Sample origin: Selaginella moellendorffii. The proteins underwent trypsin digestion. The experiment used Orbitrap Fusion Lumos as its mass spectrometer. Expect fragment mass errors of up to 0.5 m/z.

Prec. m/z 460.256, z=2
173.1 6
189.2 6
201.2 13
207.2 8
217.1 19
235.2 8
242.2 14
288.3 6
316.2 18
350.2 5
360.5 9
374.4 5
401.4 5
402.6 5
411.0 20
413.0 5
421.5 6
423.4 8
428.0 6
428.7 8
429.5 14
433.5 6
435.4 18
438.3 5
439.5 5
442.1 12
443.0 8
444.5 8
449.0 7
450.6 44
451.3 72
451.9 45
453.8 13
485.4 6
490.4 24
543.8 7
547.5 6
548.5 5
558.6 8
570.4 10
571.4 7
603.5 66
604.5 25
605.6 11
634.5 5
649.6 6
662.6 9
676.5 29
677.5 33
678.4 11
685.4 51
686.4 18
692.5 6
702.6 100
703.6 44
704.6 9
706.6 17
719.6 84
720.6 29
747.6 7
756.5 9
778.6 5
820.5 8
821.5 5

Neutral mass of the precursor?
918.497 Da, i.e. (m/z − 1.00728) × 2.

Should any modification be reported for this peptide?
Yes. Modification(s): oxidation on M8.

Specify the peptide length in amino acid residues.
It contains 9 residues.

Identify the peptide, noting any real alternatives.
1. VTGGGILM[Oxidation]R (fairly confident, 95%)

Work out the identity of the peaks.
173.1: a2
201.2: b2
360.5: y7++
411.0: y8++
435.4: y3
451.3: precursor-H2O++
485.4: b6
662.6: y6
719.6: y7
720.6: y7 isotope
820.5: y8
821.5: y8 isotope